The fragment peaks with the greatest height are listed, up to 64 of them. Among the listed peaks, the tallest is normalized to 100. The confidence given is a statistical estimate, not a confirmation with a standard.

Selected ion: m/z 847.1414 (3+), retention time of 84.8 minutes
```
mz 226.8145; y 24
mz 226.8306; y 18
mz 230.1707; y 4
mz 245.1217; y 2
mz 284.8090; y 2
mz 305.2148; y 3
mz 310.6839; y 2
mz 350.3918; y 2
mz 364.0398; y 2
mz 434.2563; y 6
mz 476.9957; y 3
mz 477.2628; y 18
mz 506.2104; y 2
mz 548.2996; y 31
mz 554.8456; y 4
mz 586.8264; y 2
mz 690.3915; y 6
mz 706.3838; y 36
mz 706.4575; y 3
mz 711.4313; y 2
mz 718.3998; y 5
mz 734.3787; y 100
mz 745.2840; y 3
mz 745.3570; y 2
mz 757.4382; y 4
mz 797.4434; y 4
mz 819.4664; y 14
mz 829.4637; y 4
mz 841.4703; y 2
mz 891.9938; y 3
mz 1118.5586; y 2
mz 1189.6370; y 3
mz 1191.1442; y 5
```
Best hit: (tmtpro)-EEIK(tmtpro)IAETEMPGLMALR (highly likely, 90%)
Modifications: a TMTpro tag on the N-terminus and a TMTpro tag on K4
Formula: C99[13C]14H193N23[15N]4O33S2
Theoretical neutral mass: 2538.4047 Da
Matched intensity: 8%
Bond coverage: 4 of 16
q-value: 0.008
Protein match: Adenosylhomocysteinase (ahcY, Q6MNC0)
Position in protein: 46-62
Residues whose order the peaks leave open: E2-K4, I5-E7, T8-M10, P11-R17
Explained peaks: 305.2148 = intact tag | 434.2563 = b1 | 554.8456 = b4^2 | 711.4313 = b7^2 | 757.4382 = y7 | 841.4703 = precursor-NH3^3 | 891.9938 = b10^2 | 1118.5586 = y10

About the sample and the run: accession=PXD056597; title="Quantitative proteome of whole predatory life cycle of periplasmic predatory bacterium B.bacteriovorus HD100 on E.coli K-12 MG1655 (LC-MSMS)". The analysed material came from Bdellovibrio bacteriovorus HD100. Conditions of this sample: strain: HD100 and K-12 MG1655; material: cell pellet; genotype: wild type; medium: Ca/HEPES buffer. Digestion was done with trypsin. Spectrometer: Orbitrap Fusion Lumos.